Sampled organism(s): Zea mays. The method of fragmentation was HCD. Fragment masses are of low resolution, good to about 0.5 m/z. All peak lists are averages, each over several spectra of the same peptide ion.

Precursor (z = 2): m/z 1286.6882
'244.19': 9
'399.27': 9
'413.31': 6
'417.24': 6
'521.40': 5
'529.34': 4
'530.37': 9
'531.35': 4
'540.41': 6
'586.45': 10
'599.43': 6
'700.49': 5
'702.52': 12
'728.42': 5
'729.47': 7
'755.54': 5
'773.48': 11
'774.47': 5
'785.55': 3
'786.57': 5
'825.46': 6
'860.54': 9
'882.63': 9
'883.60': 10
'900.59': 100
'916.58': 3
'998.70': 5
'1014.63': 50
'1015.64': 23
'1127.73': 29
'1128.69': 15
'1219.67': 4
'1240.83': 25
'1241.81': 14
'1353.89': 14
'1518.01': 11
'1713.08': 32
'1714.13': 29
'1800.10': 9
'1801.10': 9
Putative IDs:
  ALMDVNESPVYLLLNPTINLSQK (0.90)
Formula: C115H190N28O36S | Theoretical neutral mass: 2571.3618 Da | Stretches of unproven order: A1-V5, N6-E7, P9-Y11, P16-T17, I18-K23
Annotated peaks: 702.52 [y6]; 900.59 [y8]; 1014.63 [y9]; 1127.73 [y10]; 1240.83 [y11]; 1353.89 [y12]; 1713.08 [y15]; 1800.10 [y16]; 530.37 [b5]; 773.48 [b7]; 860.54 [b8]; 1219.67 [b11]; 785.55 [y7-H2O]; 786.57 [y7-NH3]; 882.63 [y8-H2O]; 883.60 [y8-NH3]; 413.31 [b4-H2O]; 755.54 [b7-H2O]; 774.47 [b7 M+1]; 1015.64 [y9 M+1]; 1128.69 [y10 M+1]; 1241.81 [y11 M+1]; 1714.13 [y15 M+1]; 1801.10 [y16 M+1]